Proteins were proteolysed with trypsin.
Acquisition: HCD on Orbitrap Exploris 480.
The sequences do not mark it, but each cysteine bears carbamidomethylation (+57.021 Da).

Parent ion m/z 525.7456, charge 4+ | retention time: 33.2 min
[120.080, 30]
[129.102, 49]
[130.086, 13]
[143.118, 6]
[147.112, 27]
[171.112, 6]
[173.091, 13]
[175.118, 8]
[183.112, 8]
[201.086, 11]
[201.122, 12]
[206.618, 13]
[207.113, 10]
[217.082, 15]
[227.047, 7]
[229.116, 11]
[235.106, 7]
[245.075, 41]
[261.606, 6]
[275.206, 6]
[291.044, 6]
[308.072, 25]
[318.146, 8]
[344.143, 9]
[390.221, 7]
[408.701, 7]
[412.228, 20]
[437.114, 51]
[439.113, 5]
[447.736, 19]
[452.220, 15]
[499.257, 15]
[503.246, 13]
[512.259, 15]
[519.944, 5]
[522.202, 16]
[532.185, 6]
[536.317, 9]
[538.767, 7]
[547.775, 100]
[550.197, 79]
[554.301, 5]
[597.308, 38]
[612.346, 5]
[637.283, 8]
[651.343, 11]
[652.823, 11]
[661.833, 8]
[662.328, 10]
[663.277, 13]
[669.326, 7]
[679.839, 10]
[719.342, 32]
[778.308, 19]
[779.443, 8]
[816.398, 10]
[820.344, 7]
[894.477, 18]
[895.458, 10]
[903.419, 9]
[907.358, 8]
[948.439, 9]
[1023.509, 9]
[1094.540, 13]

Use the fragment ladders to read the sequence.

Converting the precursor at m/z 525.7456 (4+) to neutral mass gives 2098.953 Da.

y-ion ladder, read starting at the C-terminus, from H2O plus a proton (19.018):
y1 147.112: +128.094 = K
y2 275.206: +128.094 = K
y4 536.317: +261.111 = a gap that may be F + N (this step gives no order)
y5 651.343: +115.026 = D
y6 779.443: +128.100 = K
y7 894.477: +115.034 = D
y8 1023.509: +129.032 = E
y9 1094.540: +71.031 = A
Last y -> MH+ (whole peptide): 1005.42 = a gap, left open

The b ladder begins at 1.007 (a proton) and is read from the N-terminus:
b2 308.072: +307.065 = a gap that may be C(+57.02) + M(+15.99) (this step gives no order)
b3 437.114: +129.042 = E
b4 550.197: +113.083 = L/I
b5 663.277: +113.080 = L/I
b6 778.308: +115.031 = D
b7 907.358: +129.050 = E

Across the two ladders, b 907.358 to the complement of y 1094.540: 99.07 = V

Combined: <307.065>ELLDEVAEDKD<261.111>KK. These steps give only the mass of each gap. Each L may be isoleucine.

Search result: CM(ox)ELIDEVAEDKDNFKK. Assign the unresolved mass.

307.065: C(cam)M(ox), 307.066 by calculation
261.111: NF, 261.111 by calculation
Peptide mass: 2098.955 Da (calculated).

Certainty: 99%
Interpreted peaks: 147.11 -> y1, 275.21 -> y2, 536.32 -> y4, 651.34 -> y5, 779.44 -> y6, 390.22 -> y6++, 894.48 -> y7, 447.74 -> y7++, 1023.51 -> y8, 512.26 -> y8++, 1094.54 -> y9, 547.78 -> y9++, 597.31 -> y10++, 661.83 -> y11++, 719.34 -> y12++, 308.07 -> b2, 437.11 -> b3, 550.20 -> b4, 663.28 -> b5, 778.31 -> b6, 907.36 -> b7, 129.10 -> y1-H2O, 130.09 -> y1-NH3, 503.25 -> y8-H2O++, 538.77 -> y9-H2O++, 652.82 -> y11-H2O++, 532.19 -> b4-H2O, 522.20 -> a4, 143.12 -> int(VA-CO), 171.11 -> int(VA), 173.09 -> int(AE-CO), 201.09 -> int(AE), 201.12 -> int(ID-CO), 217.08 -> int(DE-CO), 229.12 -> int(ID), 245.08 -> int(DE), 344.14 -> int(DEV), 120.08 -> immonium F